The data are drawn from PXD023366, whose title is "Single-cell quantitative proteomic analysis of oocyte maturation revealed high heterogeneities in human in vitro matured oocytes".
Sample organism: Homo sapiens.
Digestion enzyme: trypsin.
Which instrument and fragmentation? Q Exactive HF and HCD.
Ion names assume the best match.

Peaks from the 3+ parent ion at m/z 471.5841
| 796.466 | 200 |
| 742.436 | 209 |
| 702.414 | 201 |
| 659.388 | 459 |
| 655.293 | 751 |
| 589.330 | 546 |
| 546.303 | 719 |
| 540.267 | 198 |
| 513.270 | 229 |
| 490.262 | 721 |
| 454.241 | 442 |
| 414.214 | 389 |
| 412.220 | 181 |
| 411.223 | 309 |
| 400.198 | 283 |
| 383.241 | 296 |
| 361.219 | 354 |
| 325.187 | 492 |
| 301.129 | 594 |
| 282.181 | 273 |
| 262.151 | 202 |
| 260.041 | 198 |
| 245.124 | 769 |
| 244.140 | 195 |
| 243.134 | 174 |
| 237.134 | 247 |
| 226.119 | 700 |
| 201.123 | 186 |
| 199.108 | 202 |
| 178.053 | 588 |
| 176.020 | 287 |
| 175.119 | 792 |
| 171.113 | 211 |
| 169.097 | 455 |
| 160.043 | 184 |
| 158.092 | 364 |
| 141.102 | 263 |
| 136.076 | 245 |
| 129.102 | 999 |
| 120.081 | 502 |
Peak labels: 129.10 (y1-H2O), 136.08 (Y immonium), 141.10 (a2), 169.10 (b2), 282.18 (b3), 383.24 (y3), 400.20 (int. YHV), 411.22 (b4), 414.21 (int. IYH), 540.27 (b5), 546.30 (y4), 655.29 (b6), 659.39 (y5)
Top hit: PALEEDVIYHVK
How sure: confident, 99%
Molecular formula: C65H101N15O20 | Theoretical neutral mass: 1411.7347 Da | Error: -3.0 ppm | Share of listed intensity explained: 36% | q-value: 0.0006 | Protein's organism: Homo sapiens